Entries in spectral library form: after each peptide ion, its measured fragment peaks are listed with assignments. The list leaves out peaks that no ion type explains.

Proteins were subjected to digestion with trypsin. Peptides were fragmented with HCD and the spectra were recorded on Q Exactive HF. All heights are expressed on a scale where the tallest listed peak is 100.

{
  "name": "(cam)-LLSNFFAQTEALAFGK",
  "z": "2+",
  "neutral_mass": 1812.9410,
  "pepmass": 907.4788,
  "peak_list": [[101.07,6,"Imm-Q"],[120.08,20,"Imm-F"],[129.10,11,"y1-H2O"],[130.09,3,"y1-NH3"],[143.12,100,"a1"],[147.11,6,"y1"],[157.13,3,"internal AL-CO"],[171.11,3,"b1"],[185.13,3,"internal AL"],[186.12,3,"y2-H2O"],[187.11,3,"y2-NH3"],[201.09,4,"internal EA"],[201.12,5,"internal LS"],[202.08,4,"internal SN"],[204.13,11,"y2"],[256.20,70,"a2"],[284.20,20,"b2"],[302.13,3,"internal TEA"],[315.17,2,"internal LSN"],[349.15,5,"internal SNF"],[351.20,11,"y3"],[353.22,3,"b3-H2O"],[371.23,5,"b3"],[422.24,12,"y4"],[467.26,5,"b4-H2O"],[485.27,3,"b4"],[535.32,4,"y5"],[604.35,2,"a5"],[615.31,3,"b5-NH3"],[632.34,9,"b5"],[735.40,4,"y7"],[836.45,6,"y8"],[964.50,4,"y9"],[1035.55,8,"y10"],[1182.62,7,"y11"],[1443.73,3,"y13"],[1530.75,8,"y14"]]
}
Estimated confidence: fairly high

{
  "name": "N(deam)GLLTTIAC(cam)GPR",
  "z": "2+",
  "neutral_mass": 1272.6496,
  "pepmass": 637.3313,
  "peak_list": [[143.12,8,"internal GL-CO"],[145.06,4,"a2"],[158.09,2,"y1-NH3"],[171.11,5,"internal GL"],[173.06,10,"b2"],[175.12,9,"y1"],[185.13,2,"internal IA"],[187.14,6,"internal LT-CO"],[197.13,6,"internal LT-H2O"],[199.18,7,"internal LL-CO"],[215.14,9,"internal LT"],[227.17,4,"internal LL"],[255.14,5,"y2-NH3"],[258.14,39,"a3"],[272.17,4,"y2"],[284.20,2,"internal GLL"],[286.14,56,"b3"],[312.16,7,"y3-NH3"],[329.19,10,"y3"],[371.23,13,"a4"],[399.22,7,"b4"],[472.20,5,"y4-NH3"],[482.26,8,"b5-H2O"],[485.76,2,"y9-H2O 2+"],[489.22,10,"y4"],[543.23,3,"y5-NH3"],[560.26,36,"y5"],[583.31,2,"b6-H2O"],[673.34,26,"y6"],[774.39,51,"y7"],[857.42,3,"y8-H2O"],[875.44,100,"y8"],[970.51,4,"y9-H2O"],[988.52,31,"y9"]]
}
Estimated confidence: high

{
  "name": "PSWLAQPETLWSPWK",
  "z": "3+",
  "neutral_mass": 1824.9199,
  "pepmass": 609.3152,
  "peak_list": [[101.07,48,"Imm-Q"],[129.10,12,"y1-H2O"],[130.09,13,"y1-NH3"],[147.11,21,"y1"],[157.10,15,"a2"],[157.13,7,"internal LA-CO"],[159.09,100,"Imm-W"],[185.09,26,"b2"],[185.13,7,"internal LA"],[187.14,16,"internal TL-CO"],[199.11,44,"internal PE-CO"],[200.10,10,"internal AQ"],[209.09,8,"internal PE-H2O"],[215.14,6,"internal TL"],[227.10,50,"internal PE"],[246.12,7,"internal SW-CO"],[256.14,15,"internal PW-CO"],[272.18,10,"internal WL-CO"],[274.12,15,"internal SW"],[284.14,35,"internal PW"],[300.17,8,"internal WL"],[310.14,23,"internal PET-H2O"],[328.15,19,"internal PET"],[333.19,20,"y2"],[353.16,35,"b3-H2O"],[371.17,46,"b3"],[430.24,77,"y3"],[441.23,7,"internal PETL"],[456.26,21,"a4"],[466.25,12,"b4-H2O"],[484.25,36,"b4"],[499.26,8,"y4-H2O"],[517.28,43,"y4"],[527.30,13,"a5"],[537.28,14,"b5-H2O"],[555.29,28,"b5"],[563.29,7,"y9-H2O 2+"],[563.79,8,"y9-H2O 2+ 13C"],[665.34,8,"b6-H2O"],[683.35,29,"b6"],[685.35,8,"y5-H2O"],[703.35,31,"y5"],[816.44,14,"y6"],[917.48,40,"y7"],[1028.51,7,"y8-H2O"],[1046.53,10,"y8"],[1125.58,7,"y9-H2O"],[1143.58,20,"y9"]]
}
Estimated confidence: high

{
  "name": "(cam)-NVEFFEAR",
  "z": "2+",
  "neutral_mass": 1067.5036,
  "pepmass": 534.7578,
  "peak_list": [[102.05,14,"Imm-E"],[112.09,5,"Imm-R-NH3"],[120.08,48,"Imm-F"],[144.08,65,"a1"],[158.09,16,"y1-NH3"],[172.07,40,"b1"],[175.12,45,"y1"],[243.14,100,"a2"],[246.15,55,"y2"],[249.12,8,"internal EF-CO"],[254.11,11,"b2-NH3"],[271.14,18,"b2"],[277.12,17,"internal EF"],[357.18,4,"y3-H2O"],[375.20,18,"y3"],[406.18,5,"internal EFF-H2O"],[424.18,4,"internal EFF"],[522.27,26,"y4"],[669.33,54,"y5"],[780.37,17,"y6-H2O"],[798.37,92,"y6"],[897.44,7,"y7"]]
}
Estimated confidence: fairly high